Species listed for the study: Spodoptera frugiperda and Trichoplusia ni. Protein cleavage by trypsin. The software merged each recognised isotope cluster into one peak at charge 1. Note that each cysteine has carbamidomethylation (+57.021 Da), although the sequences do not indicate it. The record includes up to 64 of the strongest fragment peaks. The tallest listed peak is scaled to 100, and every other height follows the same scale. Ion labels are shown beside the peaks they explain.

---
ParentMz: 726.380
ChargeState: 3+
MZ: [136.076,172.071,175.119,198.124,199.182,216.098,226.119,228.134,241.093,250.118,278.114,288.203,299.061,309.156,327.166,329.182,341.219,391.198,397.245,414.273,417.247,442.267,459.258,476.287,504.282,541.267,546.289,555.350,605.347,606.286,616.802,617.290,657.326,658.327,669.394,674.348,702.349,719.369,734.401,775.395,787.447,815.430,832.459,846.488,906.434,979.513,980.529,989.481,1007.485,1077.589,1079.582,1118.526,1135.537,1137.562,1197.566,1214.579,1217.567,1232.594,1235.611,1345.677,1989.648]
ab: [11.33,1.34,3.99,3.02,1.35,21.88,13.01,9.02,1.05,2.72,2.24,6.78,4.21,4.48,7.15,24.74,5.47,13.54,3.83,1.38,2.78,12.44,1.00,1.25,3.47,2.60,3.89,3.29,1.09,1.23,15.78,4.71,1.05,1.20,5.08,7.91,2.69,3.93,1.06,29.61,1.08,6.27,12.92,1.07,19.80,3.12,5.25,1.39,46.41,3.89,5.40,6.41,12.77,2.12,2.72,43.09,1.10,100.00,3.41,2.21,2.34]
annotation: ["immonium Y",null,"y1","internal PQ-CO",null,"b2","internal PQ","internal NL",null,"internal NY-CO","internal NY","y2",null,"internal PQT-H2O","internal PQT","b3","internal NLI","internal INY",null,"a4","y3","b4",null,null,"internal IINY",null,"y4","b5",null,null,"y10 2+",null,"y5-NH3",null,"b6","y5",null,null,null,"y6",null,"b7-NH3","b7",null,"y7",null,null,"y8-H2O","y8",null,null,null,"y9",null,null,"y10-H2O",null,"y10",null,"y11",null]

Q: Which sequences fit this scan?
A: TNLIINYLPQTMTQEEIR, 99%

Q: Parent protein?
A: ELAV-like protein 1 (LOC118265241, A0A2H1W891, Spodoptera frugiperda), residues 30 to 47; number of other genes with the same peptide: 1.